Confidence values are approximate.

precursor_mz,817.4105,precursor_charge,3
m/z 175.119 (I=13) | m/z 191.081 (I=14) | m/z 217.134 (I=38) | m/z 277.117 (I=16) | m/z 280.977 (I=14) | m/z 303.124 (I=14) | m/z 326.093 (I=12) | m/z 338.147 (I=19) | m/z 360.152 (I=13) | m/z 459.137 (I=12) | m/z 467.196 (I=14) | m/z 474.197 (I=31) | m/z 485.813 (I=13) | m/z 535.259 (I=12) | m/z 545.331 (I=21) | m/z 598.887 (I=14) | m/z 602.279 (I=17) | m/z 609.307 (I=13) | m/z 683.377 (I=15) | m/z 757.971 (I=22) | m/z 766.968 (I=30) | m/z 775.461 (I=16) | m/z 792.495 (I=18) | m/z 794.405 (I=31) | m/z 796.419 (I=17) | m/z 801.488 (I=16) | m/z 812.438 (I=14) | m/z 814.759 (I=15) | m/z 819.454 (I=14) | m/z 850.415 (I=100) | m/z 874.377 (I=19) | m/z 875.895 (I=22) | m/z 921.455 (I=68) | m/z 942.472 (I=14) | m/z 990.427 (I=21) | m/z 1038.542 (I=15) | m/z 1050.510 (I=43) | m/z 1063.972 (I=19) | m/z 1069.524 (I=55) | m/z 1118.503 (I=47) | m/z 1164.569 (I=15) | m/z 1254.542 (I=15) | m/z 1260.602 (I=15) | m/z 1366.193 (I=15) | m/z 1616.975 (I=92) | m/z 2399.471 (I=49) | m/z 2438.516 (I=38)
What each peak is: 175.119 is y1 +R, 850.415 is y9, 921.455 is y10 +A, 1050.510 is y11 +E, 683.377 is b5, 812.438 is b6 +E, 1069.524 is b8 +EQ, 535.259 is b8^2, 609.307 is y13-NH3^2, 875.895 is y17-NH3^2, 794.405 is b6-H2O
Potential peptides:
#1 (carb)-QLRELEEQFALEAGGYQAGAAR [speculative, 35%]
Observed mass: 2449.210 Da

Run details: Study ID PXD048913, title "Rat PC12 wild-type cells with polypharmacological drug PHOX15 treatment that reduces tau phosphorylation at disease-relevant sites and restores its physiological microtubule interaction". organism=Rattus norvegicus. Digestion enzyme: trypsin. Instrument used: Q Exactive.